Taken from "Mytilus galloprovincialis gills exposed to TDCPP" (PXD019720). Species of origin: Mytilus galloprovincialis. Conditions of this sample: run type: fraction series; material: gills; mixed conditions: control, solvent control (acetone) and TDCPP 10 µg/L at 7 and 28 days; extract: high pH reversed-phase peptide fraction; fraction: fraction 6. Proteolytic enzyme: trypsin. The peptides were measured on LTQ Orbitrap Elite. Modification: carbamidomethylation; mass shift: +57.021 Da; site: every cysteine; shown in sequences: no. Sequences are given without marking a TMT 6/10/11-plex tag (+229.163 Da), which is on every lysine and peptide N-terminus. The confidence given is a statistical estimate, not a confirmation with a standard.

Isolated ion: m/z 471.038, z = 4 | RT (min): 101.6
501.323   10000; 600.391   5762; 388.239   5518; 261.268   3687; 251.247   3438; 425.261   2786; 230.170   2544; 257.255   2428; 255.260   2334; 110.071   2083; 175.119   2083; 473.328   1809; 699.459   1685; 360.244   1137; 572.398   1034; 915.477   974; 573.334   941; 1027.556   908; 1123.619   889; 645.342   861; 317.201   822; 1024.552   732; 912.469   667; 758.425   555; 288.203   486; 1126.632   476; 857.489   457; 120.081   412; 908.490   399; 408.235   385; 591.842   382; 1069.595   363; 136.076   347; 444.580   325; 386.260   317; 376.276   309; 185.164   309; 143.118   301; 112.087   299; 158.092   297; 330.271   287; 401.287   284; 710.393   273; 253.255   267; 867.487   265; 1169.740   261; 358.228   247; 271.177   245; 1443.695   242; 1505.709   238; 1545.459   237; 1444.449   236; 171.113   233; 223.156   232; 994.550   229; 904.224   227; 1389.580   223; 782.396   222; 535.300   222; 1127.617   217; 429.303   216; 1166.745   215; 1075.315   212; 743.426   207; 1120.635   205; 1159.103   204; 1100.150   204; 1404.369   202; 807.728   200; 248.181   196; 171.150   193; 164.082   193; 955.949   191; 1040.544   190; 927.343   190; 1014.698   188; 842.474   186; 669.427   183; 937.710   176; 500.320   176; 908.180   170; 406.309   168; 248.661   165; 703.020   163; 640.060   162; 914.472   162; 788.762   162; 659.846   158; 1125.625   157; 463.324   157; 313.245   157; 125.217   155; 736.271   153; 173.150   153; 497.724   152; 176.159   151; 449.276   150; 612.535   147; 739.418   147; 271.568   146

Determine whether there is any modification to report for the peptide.
No.

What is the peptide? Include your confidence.
SALVVIGDKDHLR - secure

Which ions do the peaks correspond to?
501.323 → b3
600.391 → b4
388.239 → b2
425.261 → y3
230.170 → intact tag
110.071 → immonium H
175.119 → y1
473.328 → a3
699.459 → b5
360.244 → a2
572.398 → a4
645.342 → int GDKD
317.201 → b1
288.203 → y2
408.235 → y3-NH3
591.842 → y8++
1069.595 → y7
143.118 → int IG-CO
112.087 → immonium R-NH3
158.092 → y1-NH3
271.177 → y2-NH3
171.113 → int IG
535.300 → y7++
449.276 → y5++

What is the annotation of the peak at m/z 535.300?
The ion at m/z 535.300 is y7++, corresponding to the last 7 residues (GDKDHLR), charge 2+.

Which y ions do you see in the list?
y1, y2, y3, y5, y7 and y8.